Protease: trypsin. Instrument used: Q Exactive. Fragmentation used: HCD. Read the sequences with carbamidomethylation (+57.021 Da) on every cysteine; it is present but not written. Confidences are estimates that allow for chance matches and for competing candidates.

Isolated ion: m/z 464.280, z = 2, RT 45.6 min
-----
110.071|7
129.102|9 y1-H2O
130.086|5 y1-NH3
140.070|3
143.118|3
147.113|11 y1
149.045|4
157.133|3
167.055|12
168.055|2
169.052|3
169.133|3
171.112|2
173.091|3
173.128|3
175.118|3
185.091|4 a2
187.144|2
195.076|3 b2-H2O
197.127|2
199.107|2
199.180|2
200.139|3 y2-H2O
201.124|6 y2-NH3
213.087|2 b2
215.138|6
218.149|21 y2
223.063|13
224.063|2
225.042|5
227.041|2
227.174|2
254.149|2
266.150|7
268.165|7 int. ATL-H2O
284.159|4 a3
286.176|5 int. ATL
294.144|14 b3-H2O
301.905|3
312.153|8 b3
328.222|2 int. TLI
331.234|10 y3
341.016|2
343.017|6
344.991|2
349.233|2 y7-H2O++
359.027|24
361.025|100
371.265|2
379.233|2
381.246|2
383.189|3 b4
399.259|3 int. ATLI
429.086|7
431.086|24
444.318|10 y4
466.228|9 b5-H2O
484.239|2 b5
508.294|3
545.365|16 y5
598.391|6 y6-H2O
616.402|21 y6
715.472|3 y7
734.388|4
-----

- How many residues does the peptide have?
  It has 9 residues.

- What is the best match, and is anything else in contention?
  [Gln->pyro-Glu]-QTVATLIAK
Probability correct: 0.99
Runners-up: none found

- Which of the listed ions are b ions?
  b2, b3, b4 and b5.

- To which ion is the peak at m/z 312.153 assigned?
  The identity of the m/z 312.153 peak is b3: the first 3 residues (QTV), charge 1+.